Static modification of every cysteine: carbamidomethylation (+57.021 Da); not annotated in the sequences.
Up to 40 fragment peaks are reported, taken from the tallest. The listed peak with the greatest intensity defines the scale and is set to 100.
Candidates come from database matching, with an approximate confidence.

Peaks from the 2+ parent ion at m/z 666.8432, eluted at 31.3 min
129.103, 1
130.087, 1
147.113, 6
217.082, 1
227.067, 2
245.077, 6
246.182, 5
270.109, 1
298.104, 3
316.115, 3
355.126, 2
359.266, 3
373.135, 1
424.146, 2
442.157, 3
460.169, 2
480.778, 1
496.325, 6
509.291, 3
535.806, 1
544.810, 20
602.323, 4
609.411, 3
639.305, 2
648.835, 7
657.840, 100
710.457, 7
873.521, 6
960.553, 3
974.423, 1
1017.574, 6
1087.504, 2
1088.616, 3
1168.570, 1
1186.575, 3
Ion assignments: 147.113 y1; 246.182 y2; 359.266 y3; 496.325 y4; 609.411 y5; 710.457 y6; 873.521 y7; 960.553 y8; 480.778 y8++; 1017.574 y9; 509.291 y9++; 1088.616 y10; 544.810 y10++; 602.323 y11++; 245.077 b2; 316.115 b3; 373.135 b4; 460.169 b5; 974.423 b9; 1087.504 b10; 1186.575 b11; 129.103 y1-H2O; 130.087 y1-NH3; 535.806 y10-H2O++; 227.067 b2-H2O; 298.104 b3-H2O; 355.126 b4-H2O; 442.157 b5-H2O; 1168.570 b11-H2O; 217.082 a2; 657.840 parent-H2O++
Potential peptides:
1. EDAGSYTLHIVK	0.99
PTMs: none | Molecular formula: C59H93N15O20 | Calculated mass: 1331.6721 Da | Bond coverage: 11 of 11 | Measured neutral mass: 1331.672 Da | Order not fixed by the main ion series: none

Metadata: Sample conditions: run type: standard. How were the ions fragmented? By HCD. Source: synthetic peptides.